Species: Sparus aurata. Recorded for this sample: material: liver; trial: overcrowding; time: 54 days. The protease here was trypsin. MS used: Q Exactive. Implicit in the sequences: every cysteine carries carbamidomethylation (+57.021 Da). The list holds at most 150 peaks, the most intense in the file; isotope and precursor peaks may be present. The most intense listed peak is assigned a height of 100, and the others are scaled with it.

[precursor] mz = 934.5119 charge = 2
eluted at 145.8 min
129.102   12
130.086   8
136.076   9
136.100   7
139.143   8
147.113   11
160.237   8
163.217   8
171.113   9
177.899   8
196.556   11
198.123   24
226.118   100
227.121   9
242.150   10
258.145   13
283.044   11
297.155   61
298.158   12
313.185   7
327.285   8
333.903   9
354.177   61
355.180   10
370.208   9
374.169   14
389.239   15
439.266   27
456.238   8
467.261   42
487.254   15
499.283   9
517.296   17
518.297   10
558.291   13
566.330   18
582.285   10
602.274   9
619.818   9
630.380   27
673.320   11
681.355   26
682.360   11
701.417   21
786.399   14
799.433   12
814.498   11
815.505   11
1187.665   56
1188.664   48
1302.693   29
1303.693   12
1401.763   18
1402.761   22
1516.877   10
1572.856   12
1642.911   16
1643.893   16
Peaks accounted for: 147.11 [y1], 389.24 [y3], 517.30 [y4], 630.38 [y5], 701.42 [y6], 814.50 [y7], 1187.67 [y10], 1302.69 [y11], 1401.76 [y12], 1642.91 [y15], 226.12 [b2], 297.16 [b3], 354.18 [b4], 467.26 [b5], 566.33 [b6], 681.36 [b7], 129.10 [y1-H2O], 130.09 [y1-NH3], 258.15 [y2-H2O], 499.28 [y4-H2O], 198.12 [a2], 439.27 [a5], 171.11 [internal GI], 242.15 [internal LQ], 313.19 [internal ALQ], 370.21 [internal QAGI], 374.17 [internal PFE], 487.25 [internal PFEL], 558.29 [internal PFELA], 227.12 [b2 M+1], 298.16 [b3 M+1], 355.18 [b4 M+1], 518.30 [y4 M+1], 682.36 [b7 M+1], 1188.66 [y10 M+1], 1303.69 [y11 M+1], 1402.76 [y12 M+1]
Matches:
1. PQAGIVDPFELALQLEK [almost certain, 99%]
Chemical formula: C86H138N20O26
Neutral mass: 1867.009 Da